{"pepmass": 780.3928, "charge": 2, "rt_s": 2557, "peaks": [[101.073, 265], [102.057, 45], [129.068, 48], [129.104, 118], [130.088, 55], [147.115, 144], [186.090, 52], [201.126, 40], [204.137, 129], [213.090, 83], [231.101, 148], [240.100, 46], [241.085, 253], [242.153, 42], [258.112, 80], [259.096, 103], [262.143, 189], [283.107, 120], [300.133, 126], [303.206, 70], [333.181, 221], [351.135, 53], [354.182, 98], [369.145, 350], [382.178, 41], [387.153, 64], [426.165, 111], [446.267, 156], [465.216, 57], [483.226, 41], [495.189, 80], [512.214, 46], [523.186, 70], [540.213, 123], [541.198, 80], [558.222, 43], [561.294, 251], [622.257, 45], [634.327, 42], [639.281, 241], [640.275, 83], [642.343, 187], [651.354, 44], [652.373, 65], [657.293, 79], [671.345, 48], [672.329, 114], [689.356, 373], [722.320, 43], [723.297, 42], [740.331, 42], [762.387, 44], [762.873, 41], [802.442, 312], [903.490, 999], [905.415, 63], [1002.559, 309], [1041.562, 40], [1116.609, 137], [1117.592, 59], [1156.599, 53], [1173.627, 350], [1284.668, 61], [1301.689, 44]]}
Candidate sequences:
1. EEQGNVTIQDLADK - 99%
Chemical formula: C64H106N18O27; Mass error: +15.1 ppm; Explained intensity: 81%; Cleavages seen: 12 of 13; Species: Carnobacterium maltaromaticum; Stretches of unproven order: none
Fragment annotation:
147.115 y1
262.143 y2
333.181 y3
446.267 y4
561.294 y5
689.356 y6
802.442 y7
903.490 y8
1002.559 y9
1116.609 y10
1173.627 y11
1301.689 y12
259.096 b2
387.153 b3
558.222 b5
657.293 b6
129.104 y1-18
130.088 y1-17
671.345 y6-18
672.329 y6-17
1156.599 y11-17
1284.668 y12-17
642.343 y12-18^2
241.085 b2-18
369.145 b3-18
426.165 b4-18
540.213 b5-18
541.198 b5-17
639.281 b6-18
740.331 b7-18
102.057 a1
231.101 a2
186.090 internal-QG
201.126 internal-VT
240.100 internal-EQ-18
242.153 internal-IQ
258.112 internal-EQ
300.133 internal-QGN
101.073 imm. Q

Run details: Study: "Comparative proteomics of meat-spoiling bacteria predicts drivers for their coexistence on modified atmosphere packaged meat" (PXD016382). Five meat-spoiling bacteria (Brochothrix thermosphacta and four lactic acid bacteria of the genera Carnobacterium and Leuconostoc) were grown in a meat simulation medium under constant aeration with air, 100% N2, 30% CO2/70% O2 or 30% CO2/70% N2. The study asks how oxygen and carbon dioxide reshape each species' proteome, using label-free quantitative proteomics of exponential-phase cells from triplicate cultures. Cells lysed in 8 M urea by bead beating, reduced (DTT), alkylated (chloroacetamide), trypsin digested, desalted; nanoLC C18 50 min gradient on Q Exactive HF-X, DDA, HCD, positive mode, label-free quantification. Sample details: material: bacterial cells; medium: meat simulation medium; time: exponential growth phase. Digestion: trypsin. Precursors were fragmented using HCD; instrument: Q Exactive HF-X.